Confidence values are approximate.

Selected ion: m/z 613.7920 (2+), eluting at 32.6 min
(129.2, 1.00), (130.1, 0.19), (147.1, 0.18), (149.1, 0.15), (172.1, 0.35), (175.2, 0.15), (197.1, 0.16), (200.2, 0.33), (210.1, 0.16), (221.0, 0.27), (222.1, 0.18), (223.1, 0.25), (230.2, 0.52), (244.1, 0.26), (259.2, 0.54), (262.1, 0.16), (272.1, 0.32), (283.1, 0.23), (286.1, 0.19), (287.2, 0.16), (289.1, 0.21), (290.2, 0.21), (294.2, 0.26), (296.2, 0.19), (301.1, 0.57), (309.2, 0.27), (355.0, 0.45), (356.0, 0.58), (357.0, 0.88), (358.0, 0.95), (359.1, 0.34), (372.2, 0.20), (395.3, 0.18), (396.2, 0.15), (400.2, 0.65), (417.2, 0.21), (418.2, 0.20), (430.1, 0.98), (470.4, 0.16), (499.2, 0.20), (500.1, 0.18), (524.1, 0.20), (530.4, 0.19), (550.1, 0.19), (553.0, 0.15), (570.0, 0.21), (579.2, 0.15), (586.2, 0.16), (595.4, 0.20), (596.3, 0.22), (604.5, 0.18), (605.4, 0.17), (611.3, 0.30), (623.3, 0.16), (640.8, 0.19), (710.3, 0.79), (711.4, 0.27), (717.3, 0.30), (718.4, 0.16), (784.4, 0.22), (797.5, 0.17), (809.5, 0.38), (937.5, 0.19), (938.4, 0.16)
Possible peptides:
1) EC[Carbamidomethyl]QVSVETKF, 99%
Molecular formula: C52H83N13O19S; Bonds covered: 7 of 9; Order not fixed by the main ion series: E1-C2, K9-F10
Peak identities: y2 (294.2), y3 (395.3), y4 (524.1), y5 (623.3), y6 (710.3), y6++ (356.0), y7 (809.5), y8 (937.5), b2 (290.2), b2-H2O (272.1), b3-H2O (400.2), b4-H2O (499.2), b5-H2O (586.2), a2 (262.1), y6 M+1 (711.4)

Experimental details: The sample under study is from Sus scrofa domesticus. Conditions of this sample: strain: Duroc; material: seminal plasma extracellular vesicles; method: nano-LC C18, Orbitrap Fusion Lumos, positive mode, data-dependent acquisition. Cleavage enzyme: trypsin. The fragments were produced by HCD. Expect fragment mass errors of up to 0.5 m/z.